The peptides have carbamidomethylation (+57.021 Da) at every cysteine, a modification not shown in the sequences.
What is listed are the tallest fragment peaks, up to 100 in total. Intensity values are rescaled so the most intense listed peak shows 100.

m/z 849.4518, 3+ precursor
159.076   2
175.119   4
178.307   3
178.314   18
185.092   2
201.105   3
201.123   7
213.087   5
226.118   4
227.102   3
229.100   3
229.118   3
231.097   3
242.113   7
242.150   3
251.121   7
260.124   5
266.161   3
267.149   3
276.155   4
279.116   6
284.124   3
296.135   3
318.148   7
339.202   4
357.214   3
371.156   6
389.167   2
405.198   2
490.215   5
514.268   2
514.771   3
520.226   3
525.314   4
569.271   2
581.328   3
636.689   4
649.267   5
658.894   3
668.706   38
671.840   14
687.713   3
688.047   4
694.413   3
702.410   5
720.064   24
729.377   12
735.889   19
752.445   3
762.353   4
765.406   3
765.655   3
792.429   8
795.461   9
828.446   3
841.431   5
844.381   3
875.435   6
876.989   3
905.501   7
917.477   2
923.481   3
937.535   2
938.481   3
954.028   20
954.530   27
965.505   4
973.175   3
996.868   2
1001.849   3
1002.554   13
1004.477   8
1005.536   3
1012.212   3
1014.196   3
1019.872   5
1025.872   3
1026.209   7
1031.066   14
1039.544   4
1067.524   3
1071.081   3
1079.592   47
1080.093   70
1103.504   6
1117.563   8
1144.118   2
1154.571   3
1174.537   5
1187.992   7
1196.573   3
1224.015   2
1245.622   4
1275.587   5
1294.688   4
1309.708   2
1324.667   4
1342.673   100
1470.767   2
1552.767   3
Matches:
  SATEPGPPGYSVSPAVPGRSPGLPIR (confidence 0.99)
Modifications: none | Calculated mass: 2545.3289 Da | Precursor error: +1.8 ppm | Intensity explained: 34% | Backbone bonds with an ion: 13 of 25 | Source protein: Hepatic and glial cell adhesion molecule (HEPACAM, Q14CZ8) | Location: 331-356 | Organism: Homo sapiens | Precursor neutral mass: 2545.334 Da
Assignments:
* 175.12 = y1+
* 525.31 = y10++
* 658.89 = y13++
* 702.41 = y14++
* 795.46 = y16++
* 876.99 = y17++
* 905.50 = y18++
* 954.03 = y19++
* 1002.55 = y20++
* 1031.07 = y21++
* 1079.59 = y22++
* 1144.12 = y23++
* 159.08 = b2+
* 260.12 = b3+
* 389.17 = b4+
* 1071.08 = y22-NH3++
* 242.11 = b3-H2O+
* 371.16 = b4-H2O+
* 284.12 = internal-EPG
* 569.27 = internal-PGPPGY
* 954.53 = y19++ isotope
* 1080.09 = y22++ isotope
Probable co-eluting peptide: DIKPQLELIEDEEK, 2+, precursor 849.94. Ions: b2+ 229.12, y2+ 276.16, b3+ 357.21, y3+ 405.20, y4+ 520.23, y5+ 649.27, y6+ 762.35, y7+ 875.44, b8+ 937.54, y8+ 1004.48, y9+ 1117.56, y10+ 1245.62, b11+ 1294.69, y11+ 1342.67, y12+ 1470.77, b13+ 1552.77

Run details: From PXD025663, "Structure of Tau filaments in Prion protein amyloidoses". The origin of the sample is Homo sapiens. Sample details: material: frontal cortex; clinical group: Alzheimer disease; extract: sarkosyl-insoluble Tau fraction. Cleavage enzyme: trypsin. The fragmentation method was HCD, and the measurements were made on Orbitrap Fusion Lumos.